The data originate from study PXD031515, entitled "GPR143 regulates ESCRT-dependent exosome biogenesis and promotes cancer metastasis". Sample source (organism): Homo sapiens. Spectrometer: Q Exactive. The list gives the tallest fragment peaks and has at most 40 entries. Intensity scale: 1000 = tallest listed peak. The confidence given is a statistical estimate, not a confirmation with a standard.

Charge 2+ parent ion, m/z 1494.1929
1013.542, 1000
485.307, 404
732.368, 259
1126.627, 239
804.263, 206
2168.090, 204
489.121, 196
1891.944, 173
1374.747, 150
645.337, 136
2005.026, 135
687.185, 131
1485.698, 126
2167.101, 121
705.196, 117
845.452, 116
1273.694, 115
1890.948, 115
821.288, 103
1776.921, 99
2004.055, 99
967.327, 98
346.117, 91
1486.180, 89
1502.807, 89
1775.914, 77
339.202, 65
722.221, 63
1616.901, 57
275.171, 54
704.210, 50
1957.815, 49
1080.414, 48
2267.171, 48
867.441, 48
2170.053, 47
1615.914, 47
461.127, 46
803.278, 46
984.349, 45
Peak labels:
m/z 275.17: y2
m/z 339.20: int PLQ
m/z 346.12: b3
m/z 485.31: y4
m/z 489.12: b4-NH3
m/z 645.34: y5
m/z 704.21: b6-H2O
m/z 705.20: b6-NH3
m/z 722.22: b6
m/z 732.37: y6
m/z 803.28: b7-H2O
m/z 804.26: b7-NH3
m/z 821.29: b7
m/z 845.45: y7
m/z 967.33: b8-NH3
m/z 984.35: b8
m/z 1013.54: y9
m/z 1080.41: b9-NH3
m/z 1126.63: y10
m/z 1273.69: y11
m/z 1374.75: y12
m/z 1502.81: y13
m/z 1775.91: y15
m/z 1776.92: y15 isotope
m/z 1890.95: y16
m/z 1891.94: y16 isotope
m/z 1957.82: b16-NH3
m/z 2167.10: y18
m/z 2168.09: y18 isotope
Interpretation: QC[+57.0215]GC[+57.0215]SEVYLDC[+57.0215]LQTFLPALSC[+57.0215]PLQK
Posterior probability: 99%
Chemical formula: C128H203N33O41S4
Monoisotopic mass: 2986.3697 Da
Mass error: +0.5 ppm
Share of listed intensity explained: 84%
Bonds covered: 16 of 24
Protein: Exportin-T (XPOT, O43592)
Neutral mass: 2986.371 Da
Order not shown by the fragments: Q1-G3, C4-E6, C11-L12, P17-A18, P22-L23, Q24-K25